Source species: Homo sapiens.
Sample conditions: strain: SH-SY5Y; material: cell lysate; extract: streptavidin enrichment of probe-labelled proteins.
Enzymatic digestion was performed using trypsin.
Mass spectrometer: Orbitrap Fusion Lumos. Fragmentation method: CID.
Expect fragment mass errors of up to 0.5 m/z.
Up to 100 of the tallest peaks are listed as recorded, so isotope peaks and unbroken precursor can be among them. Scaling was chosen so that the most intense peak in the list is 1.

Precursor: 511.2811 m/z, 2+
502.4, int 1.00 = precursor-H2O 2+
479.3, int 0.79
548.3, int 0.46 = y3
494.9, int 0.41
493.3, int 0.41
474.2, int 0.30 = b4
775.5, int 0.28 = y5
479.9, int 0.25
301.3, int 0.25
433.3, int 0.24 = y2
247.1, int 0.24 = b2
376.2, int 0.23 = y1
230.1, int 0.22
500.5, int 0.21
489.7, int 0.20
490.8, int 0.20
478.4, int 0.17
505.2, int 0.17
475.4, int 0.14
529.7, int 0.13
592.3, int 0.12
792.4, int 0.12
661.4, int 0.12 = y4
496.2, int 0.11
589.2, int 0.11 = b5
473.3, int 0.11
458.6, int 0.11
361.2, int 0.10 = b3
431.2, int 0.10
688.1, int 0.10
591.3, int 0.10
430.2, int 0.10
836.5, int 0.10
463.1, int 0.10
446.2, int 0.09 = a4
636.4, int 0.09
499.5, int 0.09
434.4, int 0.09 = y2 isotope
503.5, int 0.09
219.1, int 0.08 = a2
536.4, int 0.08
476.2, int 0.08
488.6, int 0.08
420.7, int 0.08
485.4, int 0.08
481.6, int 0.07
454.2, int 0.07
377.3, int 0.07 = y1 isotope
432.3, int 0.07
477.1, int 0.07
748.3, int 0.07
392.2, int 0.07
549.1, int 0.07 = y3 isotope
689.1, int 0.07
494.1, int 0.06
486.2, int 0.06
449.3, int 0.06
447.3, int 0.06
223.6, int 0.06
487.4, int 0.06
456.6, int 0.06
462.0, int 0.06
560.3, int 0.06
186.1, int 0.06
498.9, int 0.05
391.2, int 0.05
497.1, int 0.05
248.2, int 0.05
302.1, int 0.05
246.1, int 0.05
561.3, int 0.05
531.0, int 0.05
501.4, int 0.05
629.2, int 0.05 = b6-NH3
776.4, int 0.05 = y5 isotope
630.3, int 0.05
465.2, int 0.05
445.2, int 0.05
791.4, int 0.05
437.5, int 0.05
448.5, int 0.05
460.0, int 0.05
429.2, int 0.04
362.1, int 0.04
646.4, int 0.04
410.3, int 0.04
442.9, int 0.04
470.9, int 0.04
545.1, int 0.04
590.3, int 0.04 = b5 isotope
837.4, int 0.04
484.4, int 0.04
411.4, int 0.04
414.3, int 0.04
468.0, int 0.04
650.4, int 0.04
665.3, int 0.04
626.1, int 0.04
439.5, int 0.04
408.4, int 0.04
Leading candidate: M(ox)VNIDGK(tmt) (0.99)
Modified residues: oxidation on M1 and a TMT 6/10/11-plex tag on K7; Molecular formula: C40[13C]4H77N10[15N]O14S; Calculated mass: 1020.5477 Da; Explained intensity: 31%; Bond coverage: 5 of 6; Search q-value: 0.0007